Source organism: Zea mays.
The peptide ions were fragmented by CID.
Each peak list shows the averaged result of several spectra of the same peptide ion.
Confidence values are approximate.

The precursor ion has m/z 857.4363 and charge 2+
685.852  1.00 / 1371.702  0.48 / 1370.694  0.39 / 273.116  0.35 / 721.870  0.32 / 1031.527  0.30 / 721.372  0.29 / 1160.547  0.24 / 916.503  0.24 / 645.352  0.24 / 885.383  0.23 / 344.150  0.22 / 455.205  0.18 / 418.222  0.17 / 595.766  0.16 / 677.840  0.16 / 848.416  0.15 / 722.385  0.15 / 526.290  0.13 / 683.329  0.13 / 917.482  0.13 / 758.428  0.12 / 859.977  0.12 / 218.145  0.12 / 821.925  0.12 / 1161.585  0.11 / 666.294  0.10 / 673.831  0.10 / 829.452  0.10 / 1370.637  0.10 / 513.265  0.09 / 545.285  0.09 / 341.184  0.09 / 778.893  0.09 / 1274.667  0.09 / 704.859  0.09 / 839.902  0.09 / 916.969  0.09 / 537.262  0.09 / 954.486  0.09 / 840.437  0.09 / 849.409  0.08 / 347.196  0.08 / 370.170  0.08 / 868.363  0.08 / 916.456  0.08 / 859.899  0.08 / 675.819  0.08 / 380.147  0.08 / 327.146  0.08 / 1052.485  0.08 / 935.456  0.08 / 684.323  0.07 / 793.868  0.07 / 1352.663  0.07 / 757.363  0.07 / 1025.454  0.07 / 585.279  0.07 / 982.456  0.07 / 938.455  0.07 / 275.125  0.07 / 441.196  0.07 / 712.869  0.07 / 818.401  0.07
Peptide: ASNAPLEDSAINLAEAK
Reliability: confident
PTMs: none; Molecular formula: C72H120N20O28; Theoretical neutral mass: 1712.8581 Da; Backbone bonds with an ion: 13 of 16
Peak assignments:
| m/z | ion |
|---|---|
| 218.145 | y2 |
| 273.116 | b3 |
| 344.150 | b4 |
| 347.196 | y3 |
| 370.170 | int. SNAP |
| 418.222 | y4 |
| 441.196 | b5 |
| 455.205 | int. PLED |
| 537.262 | b6-NH3 |
| 645.352 | y6 |
| 666.294 | b7-NH3 |
| 683.329 | b7 |
| 684.323 | b7+i |
| 685.852 | y13^2 |
| 712.869 | y14-NH3^2 |
| 721.372 | y14^2 |
| 721.870 | y14^2+i |
| 758.428 | y7 |
| 821.925 | y16^2 |
| 829.452 | y8 |
| 848.416 | parent-H2O^2 |
| 868.363 | b9-NH3 |
| 885.383 | b9 |
| 916.503 | y9 |
| 1031.527 | y10 |
| 1052.485 | b11-NH3 |
| 1160.547 | y11 |
| 1352.663 | y13-H2O |
| 1370.694 | y13 |
| 1371.702 | y13+i |